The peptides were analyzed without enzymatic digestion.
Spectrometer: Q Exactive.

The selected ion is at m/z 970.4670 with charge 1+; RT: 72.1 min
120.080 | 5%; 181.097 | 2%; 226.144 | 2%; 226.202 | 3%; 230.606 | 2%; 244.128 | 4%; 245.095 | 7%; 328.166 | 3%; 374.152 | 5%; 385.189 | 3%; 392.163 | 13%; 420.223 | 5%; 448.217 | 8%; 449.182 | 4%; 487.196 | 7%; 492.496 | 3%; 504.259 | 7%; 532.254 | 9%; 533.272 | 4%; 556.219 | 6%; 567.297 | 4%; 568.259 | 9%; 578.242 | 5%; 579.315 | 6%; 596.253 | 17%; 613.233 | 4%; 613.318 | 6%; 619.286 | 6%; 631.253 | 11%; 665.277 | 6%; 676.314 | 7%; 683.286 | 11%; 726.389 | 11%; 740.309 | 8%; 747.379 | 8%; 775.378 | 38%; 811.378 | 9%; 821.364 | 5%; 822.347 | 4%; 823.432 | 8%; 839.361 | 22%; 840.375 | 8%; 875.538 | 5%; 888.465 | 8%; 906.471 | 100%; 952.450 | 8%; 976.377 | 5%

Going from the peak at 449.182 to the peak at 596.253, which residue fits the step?
The gap is 147.071, which matches phenylalanine (F), residue mass 147.068.

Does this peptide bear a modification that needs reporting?
The answer is yes: oxidation on M1.

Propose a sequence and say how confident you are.
  M(ox)PFGFSGVL	0.99

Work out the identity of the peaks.
immonium F 120.080
b2-64 181.097
int SGV 244.128
b2 245.095
b3-64 328.166
b4-64 385.189
b3 392.163
b4 449.182
b5-64 532.254
a5 568.259
b5-18 578.242
y6 579.315
b5 596.253
b6-64 619.286
b6-18 665.277
b6 683.286
y7 726.389
b7 740.309
b8-64 775.378
b8-18 821.364
y8 823.432
p-64 906.471
p-18 952.450